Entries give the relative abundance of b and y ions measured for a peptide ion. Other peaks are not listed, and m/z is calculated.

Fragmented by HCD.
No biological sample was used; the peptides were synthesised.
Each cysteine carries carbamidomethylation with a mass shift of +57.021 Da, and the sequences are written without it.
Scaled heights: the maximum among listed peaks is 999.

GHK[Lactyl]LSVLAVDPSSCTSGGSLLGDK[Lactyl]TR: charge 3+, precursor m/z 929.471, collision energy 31
175.119	999	y1
195.088	110	b2
276.167	170	y2
296.158	101	y4²⁺
395.204	254	b3
404.240	23	b7²⁺
439.758	43	b8²⁺
476.283	210	y3
481.269	24	y8²⁺
508.288	162	b4
591.310	104	y4
595.320	70	b5
632.331	11	y12²⁺
648.331	810	y5
694.388	194	b6
761.415	454	y6
807.472	280	b7
847.904	21	y16²⁺
874.499	171	y7
878.509	406	b8
956.957	60	b19²⁺
961.531	72	y8
977.578	193	b9
1018.553	15	y9
1075.574	392	y10
1092.605	179	b10
1162.606	221	y11
1196.605	32	y23²⁺
1256.123	45	b24²⁺
1263.654	314	y12
1306.647	70	b25²⁺
1363.722	55	b13
1597.749	15	y15

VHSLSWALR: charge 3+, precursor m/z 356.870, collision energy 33
175.119	737	y1
237.135	710	b2
288.203	534	y2
324.167	308	b3
359.240	999	y3
437.251	45	b4
524.283	39	b5
545.319	146	y4
632.352	35	y5

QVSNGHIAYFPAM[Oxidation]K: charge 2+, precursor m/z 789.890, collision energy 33
147.113	819	y1
228.134	999	b2
315.166	95	b3
429.209	83	b4
575.789	133	y10²⁺
676.327	207	y12²⁺
772.370	85	y6
807.411	101	b8
1150.571	317	y10
1351.646	119	y12

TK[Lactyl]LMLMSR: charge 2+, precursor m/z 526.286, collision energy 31
175.119	121	y1
253.641	9	y4²⁺
262.151	75	y2
302.171	430	b2
319.162	5	y5²⁺
393.191	119	y3
415.255	171	b3
475.762	30	y7²⁺
506.276	181	y4
546.296	17	b4
637.316	525	y5
750.400	999	y6
790.420	12	b6
877.452	2	b7
950.516	66	y7

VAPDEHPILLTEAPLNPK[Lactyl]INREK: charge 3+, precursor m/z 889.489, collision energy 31
147.113	305	y1
171.113	460	b2
268.166	80	b3
276.155	16	y2
383.193	92	b4
432.257	49	y3
535.801	89	y8²⁺
543.303	47	b10²⁺
546.299	43	y4
592.343	16	y9²⁺
593.827	34	b11²⁺
658.348	230	b12²⁺
693.867	146	b13²⁺
742.393	10	b14²⁺
791.433	24	y13²⁺
855.957	74	b16²⁺
859.431	218	b8
972.515	495	b9
1004.541	11	b18²⁺
1070.595	17	y8
1085.599	264	b10
1118.105	34	b20²⁺
1142.637	71	y19²⁺
1186.647	107	b11
1248.677	9	y21²⁺
1315.689	423	b12
1386.726	999	b13
1483.779	18	b14
1596.863	106	b15
1710.906	133	b16